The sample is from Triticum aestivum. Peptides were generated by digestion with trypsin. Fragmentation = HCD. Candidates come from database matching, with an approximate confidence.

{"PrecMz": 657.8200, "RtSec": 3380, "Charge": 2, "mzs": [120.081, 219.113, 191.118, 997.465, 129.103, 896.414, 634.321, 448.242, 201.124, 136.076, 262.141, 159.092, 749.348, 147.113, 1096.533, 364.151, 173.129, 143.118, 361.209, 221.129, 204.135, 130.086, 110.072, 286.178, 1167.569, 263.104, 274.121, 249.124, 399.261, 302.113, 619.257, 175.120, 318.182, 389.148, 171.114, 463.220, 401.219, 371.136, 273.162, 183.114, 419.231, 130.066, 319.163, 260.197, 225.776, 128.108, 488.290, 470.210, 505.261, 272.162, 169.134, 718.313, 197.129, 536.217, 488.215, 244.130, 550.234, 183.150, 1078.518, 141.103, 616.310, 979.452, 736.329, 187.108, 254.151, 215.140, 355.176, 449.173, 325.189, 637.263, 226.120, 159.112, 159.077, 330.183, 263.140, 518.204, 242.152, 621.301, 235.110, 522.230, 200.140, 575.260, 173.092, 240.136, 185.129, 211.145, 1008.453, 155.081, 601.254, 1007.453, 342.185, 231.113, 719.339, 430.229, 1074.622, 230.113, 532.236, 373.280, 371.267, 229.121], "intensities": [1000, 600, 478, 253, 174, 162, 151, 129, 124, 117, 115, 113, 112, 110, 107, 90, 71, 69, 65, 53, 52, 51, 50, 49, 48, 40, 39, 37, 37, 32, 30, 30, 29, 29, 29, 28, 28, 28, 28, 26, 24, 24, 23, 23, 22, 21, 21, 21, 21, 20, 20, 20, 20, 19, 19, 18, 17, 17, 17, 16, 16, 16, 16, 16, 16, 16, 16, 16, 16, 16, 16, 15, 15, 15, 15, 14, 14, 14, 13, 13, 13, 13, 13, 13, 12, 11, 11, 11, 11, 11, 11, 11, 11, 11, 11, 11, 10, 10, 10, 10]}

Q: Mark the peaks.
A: y1 +K = 147.113 | y2 +D = 262.141 | y3 +V = 361.209 | y4 +S = 448.242 | y5 +W = 634.321 | y6 +D = 749.348 | y7 +F = 896.414 | y8 +T = 997.465 | y9 +V = 1096.533 | y10 +A = 1167.569 | b2 +FA = 219.113 | b3 +V = 318.182 | b4 +T = 419.231 | y1-18 = 129.103 | y1-17 = 130.086 | y2-18 = 244.130 | y4-18 = 430.229 | y5-18 = 616.310 | y8-18 = 979.452 | y9-18 = 1078.518 | b4-18 = 401.219 | a2 = 191.118 | int AV-28 = 143.118 | int SV-28 = 159.112 | int AV = 171.114 | int VT-28 = 173.129 | int VT-18 = 183.114 | int SV = 187.108 | int VT = 201.124 | int TF-28 = 221.129 | int TF-18 = 231.113 | int FD-28 = 235.110 | int TF = 249.124 | int AVT-18 = 254.151 | int FD = 263.104 | int AVT = 272.162 | int WS = 274.121 | int DW = 302.113 | int TFD = 364.151 | int DWS-18 = 371.136 | int DWS = 389.148 | int VTFD = 463.220 | int DWSV = 488.215 | int FDWS = 536.217 | int TFDW = 550.234 | immonium F = 120.081 | immonium W = 159.092

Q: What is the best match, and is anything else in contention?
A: FAVTFDWSVDK - 99%

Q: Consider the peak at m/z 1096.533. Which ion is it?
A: Ion: y9. m/z: 1096.533. Corresponds to the last 9 residues (VTFDWSVDK), charge 1+.

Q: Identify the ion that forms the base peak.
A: m/z 120.081 = immonium F; the immonium ion of phenylalanine.

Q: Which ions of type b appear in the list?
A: b2, b3 and b4.